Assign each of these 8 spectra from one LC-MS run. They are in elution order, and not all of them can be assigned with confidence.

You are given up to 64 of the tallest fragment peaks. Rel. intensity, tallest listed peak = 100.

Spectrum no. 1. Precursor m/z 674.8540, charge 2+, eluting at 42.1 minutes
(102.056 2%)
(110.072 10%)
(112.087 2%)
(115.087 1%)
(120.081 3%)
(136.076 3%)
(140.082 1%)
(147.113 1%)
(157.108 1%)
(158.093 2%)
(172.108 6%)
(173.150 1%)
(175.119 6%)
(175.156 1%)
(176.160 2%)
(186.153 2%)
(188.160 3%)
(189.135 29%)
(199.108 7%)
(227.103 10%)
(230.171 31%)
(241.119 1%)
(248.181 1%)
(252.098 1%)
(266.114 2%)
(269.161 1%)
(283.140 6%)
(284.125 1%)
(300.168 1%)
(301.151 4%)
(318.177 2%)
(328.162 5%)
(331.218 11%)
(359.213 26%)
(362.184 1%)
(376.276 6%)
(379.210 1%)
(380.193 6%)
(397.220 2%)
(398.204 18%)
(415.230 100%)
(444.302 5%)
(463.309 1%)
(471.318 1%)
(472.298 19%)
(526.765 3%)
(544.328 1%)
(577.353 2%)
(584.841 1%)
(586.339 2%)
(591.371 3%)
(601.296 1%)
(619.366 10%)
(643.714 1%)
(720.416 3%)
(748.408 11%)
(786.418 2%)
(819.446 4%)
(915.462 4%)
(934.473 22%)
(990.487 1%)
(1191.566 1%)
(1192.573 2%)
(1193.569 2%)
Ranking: {"[+229.1629]-ELFEADPE[+14.0157]R": "90%"}
Mods: a TMT 6/10/11-plex tag on the N-terminus and methylation on E8
Formula: C57[13C]4H94N13[15N]O20
Share of listed intensity explained: 69%
Neutral mass: 1347.693 Da
Annotated peaks: y(3) at 415.230, cleaved tag at 230.171, b(1) at 359.213, b(6) at 934.473, b(2) at 472.298, y(3)-17 at 398.204, b(4) at 748.408, a(1) at 331.218, b(3) at 619.366, y(1) at 175.119, a(2) at 444.302, b(5) at 819.446, y(5)^2+ at 301.151, imm(F) at 120.081, a(3) at 591.371, a(4) at 720.416, imm(R-17) at 112.087, y(3)-18 at 397.220, imm(E) at 102.056, y(2) at 318.177, y(1)-17 at 158.093, internal-PE[+14.0157] at 241.119, y(2)-18 at 300.168, y(8) at 990.487, y(5) at 601.296, internal-ADP at 284.125, y(1)-18 at 157.108

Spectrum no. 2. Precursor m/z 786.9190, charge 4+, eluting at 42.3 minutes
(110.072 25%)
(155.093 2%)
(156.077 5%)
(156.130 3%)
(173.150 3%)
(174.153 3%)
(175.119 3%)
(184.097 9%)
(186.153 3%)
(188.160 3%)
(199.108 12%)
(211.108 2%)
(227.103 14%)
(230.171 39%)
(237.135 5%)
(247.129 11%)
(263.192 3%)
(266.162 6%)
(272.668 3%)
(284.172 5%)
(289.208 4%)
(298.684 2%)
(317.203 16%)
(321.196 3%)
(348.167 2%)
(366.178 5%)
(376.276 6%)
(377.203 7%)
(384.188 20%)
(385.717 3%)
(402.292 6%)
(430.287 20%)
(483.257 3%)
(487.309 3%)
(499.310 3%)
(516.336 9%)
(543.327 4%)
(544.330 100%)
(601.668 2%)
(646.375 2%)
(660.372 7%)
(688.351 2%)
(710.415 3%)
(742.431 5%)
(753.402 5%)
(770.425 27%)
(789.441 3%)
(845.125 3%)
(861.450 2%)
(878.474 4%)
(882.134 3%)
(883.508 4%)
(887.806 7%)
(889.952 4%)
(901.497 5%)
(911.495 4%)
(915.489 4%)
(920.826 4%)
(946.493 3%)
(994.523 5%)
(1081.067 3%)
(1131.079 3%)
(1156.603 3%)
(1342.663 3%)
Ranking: {"[+229.1629]-SEPERSPHRPIERADAVDTGDRPGLR at M+2": "50%"}
Neutral mass: 3143.647 Da (M+2 peak)
Annotated peaks: cleaved tag at 230.171, y(7) at 770.425, imm(H) at 110.072, b(1) at 317.203, y(7)-17^2+ at 377.203, y(7)-17 at 753.402, b(7)-18 at 994.523, a(1) at 289.208, y(11) at 1156.603, y(1) at 175.119, y(7)^2+ at 385.717, y(13) at 1342.663

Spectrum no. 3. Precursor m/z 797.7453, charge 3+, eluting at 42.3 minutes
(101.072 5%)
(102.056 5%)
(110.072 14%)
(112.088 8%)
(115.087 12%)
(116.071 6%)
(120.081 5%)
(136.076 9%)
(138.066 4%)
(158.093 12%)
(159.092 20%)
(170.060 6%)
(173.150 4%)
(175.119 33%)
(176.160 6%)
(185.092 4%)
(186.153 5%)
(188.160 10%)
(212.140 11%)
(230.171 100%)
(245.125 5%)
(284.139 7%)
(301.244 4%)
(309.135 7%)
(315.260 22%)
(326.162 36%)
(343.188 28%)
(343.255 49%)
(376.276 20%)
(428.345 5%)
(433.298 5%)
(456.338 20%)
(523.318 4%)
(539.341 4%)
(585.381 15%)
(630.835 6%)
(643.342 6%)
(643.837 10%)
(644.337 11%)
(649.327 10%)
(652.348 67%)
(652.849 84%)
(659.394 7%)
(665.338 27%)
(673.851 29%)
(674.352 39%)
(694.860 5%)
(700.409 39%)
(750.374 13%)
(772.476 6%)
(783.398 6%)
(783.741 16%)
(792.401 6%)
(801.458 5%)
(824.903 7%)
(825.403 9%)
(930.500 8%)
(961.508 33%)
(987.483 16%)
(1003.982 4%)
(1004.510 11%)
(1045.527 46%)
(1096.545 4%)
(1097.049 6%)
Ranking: {"[+229.1629]-LIEDTEDWRPR[+0.9840]TGTTQSR": "85%"}
Mods: a TMT 6/10/11-plex tag on the N-terminus and citrullination on R11
Formula: C98[13C]4H164N29[15N]O36
Share of listed intensity explained: 52%
Neutral mass: 2390.214 Da
Annotated peaks: cleaved tag at 230.171, b(1) at 343.255, b(7) at 1045.527, y(11)^2+ isotope at 674.352, b(4) at 700.409, y(1) at 175.119, y(11)^2+ at 673.851, y(11)-17^2+ at 665.338, a(1) at 315.260, imm(W) at 159.092, b(2) at 456.338, y(9)-17 at 987.483, b(3) at 585.381, y(7) at 750.374, y(1)-17 at 158.093, y(9) at 1004.510, y(6) at 649.327, imm(R-17) at 112.088, b(6) at 930.500, b(5) at 801.458, a(2) at 428.345, imm(Q) at 101.072, y(2)-17 at 245.125, imm(E) at 102.056

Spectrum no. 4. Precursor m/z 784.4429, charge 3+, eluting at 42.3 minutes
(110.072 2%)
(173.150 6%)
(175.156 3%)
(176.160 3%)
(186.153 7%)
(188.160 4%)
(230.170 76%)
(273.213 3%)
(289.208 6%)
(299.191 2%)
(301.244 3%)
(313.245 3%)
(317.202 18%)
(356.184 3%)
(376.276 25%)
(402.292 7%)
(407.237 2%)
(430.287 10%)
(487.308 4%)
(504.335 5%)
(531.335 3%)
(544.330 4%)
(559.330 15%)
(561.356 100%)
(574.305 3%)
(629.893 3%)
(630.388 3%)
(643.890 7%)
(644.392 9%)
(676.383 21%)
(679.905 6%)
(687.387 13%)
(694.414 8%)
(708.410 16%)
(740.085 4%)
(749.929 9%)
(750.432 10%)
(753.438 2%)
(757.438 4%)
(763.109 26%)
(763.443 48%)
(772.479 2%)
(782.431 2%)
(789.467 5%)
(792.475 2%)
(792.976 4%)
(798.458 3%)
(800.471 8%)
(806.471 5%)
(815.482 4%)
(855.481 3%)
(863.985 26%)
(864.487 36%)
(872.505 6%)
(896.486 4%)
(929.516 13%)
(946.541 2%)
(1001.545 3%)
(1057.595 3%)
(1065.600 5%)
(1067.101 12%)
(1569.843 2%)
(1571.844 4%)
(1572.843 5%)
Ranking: {"[+229.1629]-SIEQLEK[+229.1629]EM[+15.9949]LN[+0.9840]GQK[+229.1629]": "99%"}
Mods: a TMT 6/10/11-plex tag on the N-terminus, a TMT 6/10/11-plex tag on K7, oxidation on M9, deamidation on N11 and a TMT 6/10/11-plex tag on K14
Formula: C93[13C]12H178N21[15N]3O33S
Share of listed intensity explained: 67%
Neutral mass: 2350.307 Da
Annotated peaks: y(3) at 561.356, cleaved tag at 230.170, p-64^3+ isotope at 763.443, p-64^3+ at 763.109, y(1) at 376.276, y(4) at 676.383, b(1) at 317.202, b(8)^2+ at 708.410, b(3) at 559.330, b(4) at 687.387, b(6) at 929.516, b(2) at 430.287, b(7)^2+ isotope at 644.392, b(5) at 800.471, b(7)^2+ at 643.890, a(2) at 402.292, a(1) at 289.208, y(6)-64 at 872.505, y(5) at 789.467, y(2) at 504.335, y(3)-17 at 544.330, y(2)-17 at 487.308, a(3) at 531.335, y(7)-64 at 1001.545, a(5) at 772.479

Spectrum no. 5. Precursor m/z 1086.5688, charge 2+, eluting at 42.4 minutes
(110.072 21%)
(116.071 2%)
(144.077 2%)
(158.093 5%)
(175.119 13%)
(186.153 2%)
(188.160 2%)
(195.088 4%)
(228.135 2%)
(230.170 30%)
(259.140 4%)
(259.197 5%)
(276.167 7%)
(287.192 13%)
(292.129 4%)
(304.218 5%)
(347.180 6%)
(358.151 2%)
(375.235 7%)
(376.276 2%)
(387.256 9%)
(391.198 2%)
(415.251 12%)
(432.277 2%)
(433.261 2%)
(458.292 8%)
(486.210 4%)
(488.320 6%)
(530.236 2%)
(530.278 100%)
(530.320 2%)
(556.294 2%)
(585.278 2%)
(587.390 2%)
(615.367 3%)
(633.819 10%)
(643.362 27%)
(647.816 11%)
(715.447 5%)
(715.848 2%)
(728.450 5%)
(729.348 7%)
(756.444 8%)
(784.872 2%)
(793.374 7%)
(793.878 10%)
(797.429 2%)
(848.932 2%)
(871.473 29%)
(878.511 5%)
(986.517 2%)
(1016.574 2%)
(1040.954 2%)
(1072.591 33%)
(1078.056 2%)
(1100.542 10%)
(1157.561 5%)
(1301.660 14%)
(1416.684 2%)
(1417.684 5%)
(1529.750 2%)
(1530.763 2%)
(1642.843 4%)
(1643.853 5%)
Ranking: {"[+229.1629]-GQDLIDNN[+0.9840]GHYQVIVTR": "98%"}
Mods: a TMT 6/10/11-plex tag on the N-terminus and deamidation on N8
Formula: C91[13C]4H151N26[15N]O31
Share of listed intensity explained: 86%
Neutral mass: 2171.123 Da
Annotated peaks: b(3) at 530.278, y(9) at 1072.591, cleaved tag at 230.170, b(6) at 871.473, b(4) at 643.362, imm(H) at 110.072, y(11) at 1301.660, b(1) at 287.192, y(1) at 175.119, b(2) at 415.251, b(10)^2+ at 647.816, b(8) at 1100.542, b(12)^2+ isotope at 793.878, a(2) at 387.256, b(5) at 756.444, y(2) at 276.167, y(3) at 375.235, b(12)^2+ at 793.374, b(11)^2+ at 729.348, y(4) at 488.320, a(1) at 259.197, a(5) at 728.450, y(1)-17 at 158.093, b(9) at 1157.561, y(14) isotope at 1643.853, y(6) at 715.447, y(7) at 878.511, y(14) at 1642.843, internal-YQ at 292.129, internal-GHYQ at 486.210, internal-GH at 195.088, y(2)-17 at 259.140, a(4) at 615.367, y(5) at 587.390, internal-YQV at 391.198, internal-GHY at 358.151, p-17^2+ at 1078.056, internal-QV at 228.135, y(12) at 1416.684

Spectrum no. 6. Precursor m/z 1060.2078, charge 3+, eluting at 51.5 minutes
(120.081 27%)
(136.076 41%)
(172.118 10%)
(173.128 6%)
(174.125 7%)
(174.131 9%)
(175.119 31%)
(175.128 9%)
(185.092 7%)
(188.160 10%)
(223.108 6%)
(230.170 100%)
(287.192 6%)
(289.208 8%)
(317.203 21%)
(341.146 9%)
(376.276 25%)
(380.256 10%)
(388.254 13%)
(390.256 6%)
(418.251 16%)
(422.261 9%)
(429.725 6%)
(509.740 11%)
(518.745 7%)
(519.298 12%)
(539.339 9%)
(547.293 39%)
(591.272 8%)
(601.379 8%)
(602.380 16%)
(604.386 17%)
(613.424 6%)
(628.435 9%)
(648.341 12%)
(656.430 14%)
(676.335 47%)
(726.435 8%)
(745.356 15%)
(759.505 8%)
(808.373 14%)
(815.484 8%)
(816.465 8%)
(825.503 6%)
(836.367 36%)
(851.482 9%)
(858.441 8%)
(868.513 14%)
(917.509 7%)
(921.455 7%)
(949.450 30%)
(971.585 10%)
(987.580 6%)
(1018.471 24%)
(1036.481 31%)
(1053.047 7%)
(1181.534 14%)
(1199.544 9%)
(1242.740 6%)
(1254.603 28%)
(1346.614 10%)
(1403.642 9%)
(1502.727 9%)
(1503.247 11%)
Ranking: no reliable match
Neutral mass: 3177.602 Da

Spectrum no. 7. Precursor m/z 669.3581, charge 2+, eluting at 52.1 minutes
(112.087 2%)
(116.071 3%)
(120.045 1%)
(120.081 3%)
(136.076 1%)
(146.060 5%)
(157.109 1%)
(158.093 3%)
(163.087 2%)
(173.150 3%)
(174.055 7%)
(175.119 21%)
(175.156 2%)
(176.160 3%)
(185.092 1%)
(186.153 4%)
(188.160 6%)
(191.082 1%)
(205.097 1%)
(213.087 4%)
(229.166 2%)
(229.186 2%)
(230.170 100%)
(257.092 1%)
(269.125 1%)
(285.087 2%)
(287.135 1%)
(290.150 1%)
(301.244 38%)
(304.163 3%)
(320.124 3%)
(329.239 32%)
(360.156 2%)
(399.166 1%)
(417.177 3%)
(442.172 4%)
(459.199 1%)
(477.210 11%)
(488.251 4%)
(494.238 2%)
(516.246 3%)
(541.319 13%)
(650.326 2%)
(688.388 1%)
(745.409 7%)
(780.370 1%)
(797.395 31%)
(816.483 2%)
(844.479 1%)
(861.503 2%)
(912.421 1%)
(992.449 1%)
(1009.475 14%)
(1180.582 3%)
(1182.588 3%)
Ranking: {"[+229.1629]-VPDFGVW[+3.9949]ER": "90%"}
Mods: a TMT 6/10/11-plex tag on the N-terminus and oxidation to kynurenine on W7
Formula: C59[13C]4H93N14[15N]O17
Share of listed intensity explained: 82%
Neutral mass: 1336.702 Da
Annotated peaks: cleaved tag at 230.170, a(1) at 301.244, b(1) at 329.239, y(6) at 797.395, y(1) at 175.119, y(8) at 1009.475, b(3) at 541.319, y(3)-17 at 477.210, b(5) at 745.409, internal-PD at 213.087, y(1)-17 at 158.093, internal-PDFG at 417.177, imm(F) at 120.081, y(2) at 304.163, internal-PDFGV at 516.246, internal-W[+3.9949]E at 320.124, imm(R-17) at 112.087, y(5) at 650.326, y(3) at 494.238, a(6) at 816.483, internal-PDF at 360.156, y(7) at 912.421, y(6)-17 at 780.370, b(6) at 844.479, y(8)-17 at 992.449, y(2)-17 at 287.135, internal-PD-28 at 185.092, internal-FG at 205.097, b(4) at 688.388, y(1)-18 at 157.109, internal-VW[+3.9949] at 290.150

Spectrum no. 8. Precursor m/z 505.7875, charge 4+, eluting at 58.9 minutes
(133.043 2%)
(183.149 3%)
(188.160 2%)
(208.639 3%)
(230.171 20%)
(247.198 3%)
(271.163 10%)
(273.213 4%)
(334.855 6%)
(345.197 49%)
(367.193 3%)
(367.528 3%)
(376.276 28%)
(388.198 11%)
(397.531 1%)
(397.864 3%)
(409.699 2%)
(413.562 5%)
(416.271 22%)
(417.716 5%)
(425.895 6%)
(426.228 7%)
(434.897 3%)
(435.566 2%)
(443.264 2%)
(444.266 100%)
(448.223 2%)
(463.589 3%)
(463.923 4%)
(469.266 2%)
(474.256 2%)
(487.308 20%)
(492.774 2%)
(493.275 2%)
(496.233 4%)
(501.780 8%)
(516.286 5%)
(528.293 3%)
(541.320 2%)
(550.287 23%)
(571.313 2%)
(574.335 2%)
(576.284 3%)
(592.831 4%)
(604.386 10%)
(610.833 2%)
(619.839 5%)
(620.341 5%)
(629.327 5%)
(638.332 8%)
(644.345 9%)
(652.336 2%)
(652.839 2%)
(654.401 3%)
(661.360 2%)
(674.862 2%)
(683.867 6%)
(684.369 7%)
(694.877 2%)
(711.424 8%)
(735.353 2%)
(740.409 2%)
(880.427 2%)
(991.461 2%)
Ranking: {"[+229.1629]-DVPLGAPLC[+57.0215]IIVEK[+229.1629] + a calcium ion in place of two protons (+37.947 Da) (site open)": "90%"}
Neutral mass: 2019.121 Da
Annotated peaks: b(2) at 444.266, b(1) at 345.197, y(1) at 376.276, a(2) at 416.271, cleaved tag at 230.171, b(5) at 711.424, y(10)^2+ isotope at 684.369, y(10)^2+ at 683.867, y(8)^2+ isotope at 620.341, y(8)^2+ at 619.839, b(4) at 654.401, y(8)-18^2+ at 610.833, y(10)-18^2+ at 674.862, y(11)^2+ at 740.409, y(7)^2+ at 571.313, b(3) at 541.320, imm(C(cam)) at 133.043

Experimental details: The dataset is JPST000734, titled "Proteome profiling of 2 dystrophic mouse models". Origin (species): Mus musculus. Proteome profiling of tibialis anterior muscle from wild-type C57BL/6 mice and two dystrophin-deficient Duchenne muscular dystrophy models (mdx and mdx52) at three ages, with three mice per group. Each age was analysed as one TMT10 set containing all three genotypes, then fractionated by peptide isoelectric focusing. Experimental condition: strain: C57BL/6 background; material: tibialis anterior muscle; health: mixed: healthy and Duchenne muscular dystrophy models; time: 16 weeks of age; multiplexed genotypes: wild type, mdx, mdx52 (3 mice each); fraction: IEF fraction 39. Cleavage enzyme: trypsin. Acquisition details: instrument Q Exactive, fragmentation HCD.